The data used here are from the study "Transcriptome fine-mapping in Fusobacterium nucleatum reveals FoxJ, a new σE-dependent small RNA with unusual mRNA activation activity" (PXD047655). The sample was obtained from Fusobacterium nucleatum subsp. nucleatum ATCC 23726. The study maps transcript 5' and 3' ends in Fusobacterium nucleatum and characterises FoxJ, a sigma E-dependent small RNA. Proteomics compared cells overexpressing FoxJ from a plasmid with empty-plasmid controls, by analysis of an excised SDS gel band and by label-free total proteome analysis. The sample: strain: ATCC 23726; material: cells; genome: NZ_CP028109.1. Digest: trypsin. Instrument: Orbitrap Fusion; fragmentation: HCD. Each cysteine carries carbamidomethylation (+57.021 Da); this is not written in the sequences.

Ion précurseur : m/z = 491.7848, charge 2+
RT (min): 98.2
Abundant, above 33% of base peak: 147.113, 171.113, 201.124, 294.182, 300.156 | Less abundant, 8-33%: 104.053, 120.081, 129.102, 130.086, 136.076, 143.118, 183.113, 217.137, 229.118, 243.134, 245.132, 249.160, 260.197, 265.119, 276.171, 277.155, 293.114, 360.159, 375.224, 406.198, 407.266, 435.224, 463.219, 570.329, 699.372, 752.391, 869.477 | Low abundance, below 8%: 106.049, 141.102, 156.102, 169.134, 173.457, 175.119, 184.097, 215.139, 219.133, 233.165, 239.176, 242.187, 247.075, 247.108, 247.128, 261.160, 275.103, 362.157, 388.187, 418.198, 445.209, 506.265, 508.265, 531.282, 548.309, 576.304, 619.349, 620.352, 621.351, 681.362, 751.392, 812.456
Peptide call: LGIEYIFK 99%
Modifications: none | Chemical formula: C49H75N9O12 | Intensity explained: 52% | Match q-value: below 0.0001 | From protein: 2-dehydro-3-deoxyphosphooctonate aldolase (kdsA, Q8RE91) | Location: 51-58 | Organism: Fusobacterium nucleatum | Observed mass: 981.555 Da | Residues the ladder does not order: none
Explained peaks: y1 147.113, y2 294.182, y3 407.266, y4 570.329, y5 699.372, y6 812.456, y7 869.477, b2 171.113, b5 576.304, y1-H2O 129.102, y1-NH3 130.086, y2-H2O 276.171, y2-NH3 277.155, y5-H2O 681.362, a2 143.118, a5 548.309, int GIE 300.156, int IEY-H2O 388.187, int IEY 406.198, int GIEY 463.219, Imm-F 120.081, Imm-Y 136.076